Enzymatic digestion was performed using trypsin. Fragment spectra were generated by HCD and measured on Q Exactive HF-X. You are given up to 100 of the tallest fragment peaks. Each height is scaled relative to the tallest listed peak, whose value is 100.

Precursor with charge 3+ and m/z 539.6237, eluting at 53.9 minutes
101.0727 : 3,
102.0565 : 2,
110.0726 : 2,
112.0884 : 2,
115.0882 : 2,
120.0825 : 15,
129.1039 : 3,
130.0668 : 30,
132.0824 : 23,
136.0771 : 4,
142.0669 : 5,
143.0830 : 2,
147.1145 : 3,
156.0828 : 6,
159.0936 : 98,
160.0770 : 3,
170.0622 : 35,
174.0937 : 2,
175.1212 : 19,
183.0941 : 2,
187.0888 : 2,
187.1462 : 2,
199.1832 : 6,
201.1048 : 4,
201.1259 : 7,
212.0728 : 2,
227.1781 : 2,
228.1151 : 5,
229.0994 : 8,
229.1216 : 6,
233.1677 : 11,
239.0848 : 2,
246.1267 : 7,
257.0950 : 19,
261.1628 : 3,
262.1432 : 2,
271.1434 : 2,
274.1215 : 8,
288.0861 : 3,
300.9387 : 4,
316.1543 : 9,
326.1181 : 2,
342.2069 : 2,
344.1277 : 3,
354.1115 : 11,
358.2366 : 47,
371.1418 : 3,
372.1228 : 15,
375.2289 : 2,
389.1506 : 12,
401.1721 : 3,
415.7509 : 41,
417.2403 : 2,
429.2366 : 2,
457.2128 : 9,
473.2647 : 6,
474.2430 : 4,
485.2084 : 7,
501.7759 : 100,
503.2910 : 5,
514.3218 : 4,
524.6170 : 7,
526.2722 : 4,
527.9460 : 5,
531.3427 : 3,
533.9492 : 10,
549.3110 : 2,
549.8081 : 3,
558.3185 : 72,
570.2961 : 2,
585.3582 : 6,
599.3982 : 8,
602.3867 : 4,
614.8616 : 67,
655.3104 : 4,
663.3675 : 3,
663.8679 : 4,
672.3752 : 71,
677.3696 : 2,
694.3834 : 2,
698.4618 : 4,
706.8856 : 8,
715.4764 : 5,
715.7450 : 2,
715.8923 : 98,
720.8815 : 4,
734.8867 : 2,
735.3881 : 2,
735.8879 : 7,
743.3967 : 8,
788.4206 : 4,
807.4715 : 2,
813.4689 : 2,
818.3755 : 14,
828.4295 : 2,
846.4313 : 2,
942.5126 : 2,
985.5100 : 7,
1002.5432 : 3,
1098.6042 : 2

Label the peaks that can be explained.
ion	m/z
y(1)	175.1212
y(4)	531.3427
y(5)	602.3867
y(6)^2	358.2366
y(7)^2	415.7509
y(8)^2	473.2647
y(9)	1002.5432
y(9)^2	501.7759
y(10)^2	558.3185
y(11)^2	614.8616
y(12)^2	672.3752
y(13)^2	715.8923
b(2)	274.1215
b(3)	389.1506
y(5)-NH3	585.3582
y(7)-NH3	813.4689
y(9)-NH3	985.5100
y(10)-NH3	1098.6042
y(10)-H2O^2	549.3110
y(10)-NH3^2	549.8081
y(12)-H2O^2	663.3675
y(12)-NH3^2	663.8679
y(13)-H2O^2	706.8856
b(3)-H2O	371.1418
a(2)	246.1267
precursor-NH3^3	533.9492
internal LI-CO	199.1832
internal SL	201.1259
internal LI	227.1781
internal DL	229.1216
internal GDD	288.0861
internal SDL	316.1543
internal DLI	342.2069
internal IGDD	401.1721
internal SDLI	429.2366
imm(R-NH3)	112.0884
imm(W)	159.0936

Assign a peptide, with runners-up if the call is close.
- WSDLIGDDLASLRR - 99%

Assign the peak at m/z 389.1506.
The m/z 389.1506 peak is b(3), meaning the first 3 residues (WSD), charge 1+.